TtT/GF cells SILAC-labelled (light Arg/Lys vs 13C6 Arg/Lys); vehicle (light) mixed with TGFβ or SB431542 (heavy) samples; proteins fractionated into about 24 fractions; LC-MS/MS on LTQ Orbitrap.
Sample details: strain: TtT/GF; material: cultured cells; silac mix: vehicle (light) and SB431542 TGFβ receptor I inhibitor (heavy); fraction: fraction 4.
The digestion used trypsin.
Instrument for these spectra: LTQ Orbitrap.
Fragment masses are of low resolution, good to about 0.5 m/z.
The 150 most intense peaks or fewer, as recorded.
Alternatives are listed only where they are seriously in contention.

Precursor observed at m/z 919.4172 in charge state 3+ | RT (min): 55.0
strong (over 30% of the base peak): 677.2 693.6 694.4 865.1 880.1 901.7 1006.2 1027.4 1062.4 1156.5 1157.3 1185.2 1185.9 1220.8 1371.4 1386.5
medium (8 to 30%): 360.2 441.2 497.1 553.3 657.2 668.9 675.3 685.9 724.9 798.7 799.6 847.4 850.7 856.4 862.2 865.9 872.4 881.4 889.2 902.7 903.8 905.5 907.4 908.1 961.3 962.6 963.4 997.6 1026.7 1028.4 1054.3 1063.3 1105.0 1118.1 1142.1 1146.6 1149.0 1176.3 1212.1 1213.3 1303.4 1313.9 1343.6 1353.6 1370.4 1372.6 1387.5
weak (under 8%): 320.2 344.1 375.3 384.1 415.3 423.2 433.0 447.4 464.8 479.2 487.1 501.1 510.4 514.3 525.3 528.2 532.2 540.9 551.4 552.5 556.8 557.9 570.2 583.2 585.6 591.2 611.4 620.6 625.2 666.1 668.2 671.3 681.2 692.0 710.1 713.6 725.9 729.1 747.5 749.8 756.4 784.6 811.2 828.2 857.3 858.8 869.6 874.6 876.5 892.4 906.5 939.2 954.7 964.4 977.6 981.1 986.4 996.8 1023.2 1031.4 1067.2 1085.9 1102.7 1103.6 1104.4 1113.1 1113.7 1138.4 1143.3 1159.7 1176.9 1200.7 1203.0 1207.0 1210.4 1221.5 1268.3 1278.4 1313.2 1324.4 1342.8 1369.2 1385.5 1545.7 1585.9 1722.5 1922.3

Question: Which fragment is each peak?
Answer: 553.3 [y5], 668.2 [y6 +D], 880.1 [y8 +PD], 1027.4 [y9 +F], 1142.1 [y10 +D], 1386.5 [y12 +PF], 693.6 [y12++], 1722.5 [y15 +HAQ], 905.5 [y16++ +S], 962.6 [y17++ +N], 1006.2 [y18++ +S], 1062.4 [y19++ +I], 1156.5 [y21++ +ST], 1185.2 [y22++ +G], 1220.8 [y23++ +A], 1370.4 [b14], 685.9 [b14++], 865.1 [b17++ +PFD], 729.1 [b8-NH3], 798.7 [b16-H2O++], 677.2 [b14-NH3++ or b14-H2O++], 862.2 [y8-H2O or y15++], 1028.4 [y9 isotope], 1387.5 [y12 isotope]

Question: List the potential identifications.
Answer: MGQAGSTISNSHAQPFDFPDDSQNAK[+6.0201] 0.99

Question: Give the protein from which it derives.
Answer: Gap junction alpha-1 protein (Gja1, P23242), residues 320 to 345.

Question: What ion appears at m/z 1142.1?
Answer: The ion y10 gives the peak at m/z 1142.1; it corresponds to the last 10 residues (DFPDDSQNAK), charge 1+.

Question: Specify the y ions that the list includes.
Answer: y5, y6, y8, y9, y10, y12, y15, y16, y17, y18, y19, y21, y22 and y23.